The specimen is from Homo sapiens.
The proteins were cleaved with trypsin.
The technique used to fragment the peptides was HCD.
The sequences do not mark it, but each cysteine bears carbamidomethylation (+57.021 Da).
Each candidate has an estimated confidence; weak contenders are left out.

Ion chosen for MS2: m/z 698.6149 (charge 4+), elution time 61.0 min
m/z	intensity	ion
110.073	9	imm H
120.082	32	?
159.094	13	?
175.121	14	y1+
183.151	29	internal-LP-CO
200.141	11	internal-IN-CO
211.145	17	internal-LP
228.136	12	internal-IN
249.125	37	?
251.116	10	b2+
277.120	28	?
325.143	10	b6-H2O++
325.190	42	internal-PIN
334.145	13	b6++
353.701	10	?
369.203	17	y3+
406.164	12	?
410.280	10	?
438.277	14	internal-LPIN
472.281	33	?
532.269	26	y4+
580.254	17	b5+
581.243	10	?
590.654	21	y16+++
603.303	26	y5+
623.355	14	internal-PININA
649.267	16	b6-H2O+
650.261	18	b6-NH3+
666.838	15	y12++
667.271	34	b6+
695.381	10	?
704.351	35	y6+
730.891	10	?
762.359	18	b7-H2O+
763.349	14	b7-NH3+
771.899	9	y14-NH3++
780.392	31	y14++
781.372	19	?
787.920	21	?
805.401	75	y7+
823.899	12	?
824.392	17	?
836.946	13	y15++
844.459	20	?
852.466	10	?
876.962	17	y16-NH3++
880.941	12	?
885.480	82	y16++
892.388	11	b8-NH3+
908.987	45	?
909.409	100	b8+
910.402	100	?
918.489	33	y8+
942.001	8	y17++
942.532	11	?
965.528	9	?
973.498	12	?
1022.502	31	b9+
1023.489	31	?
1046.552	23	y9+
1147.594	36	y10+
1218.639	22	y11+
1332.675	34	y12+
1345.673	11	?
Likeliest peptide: [Acetyl]-AHSQNSLELPININATQITTAYGHR
Assignment confidence: 99%
Close rivals: none close
Organism: Homo sapiens | Measured neutral mass: 2790.430 Da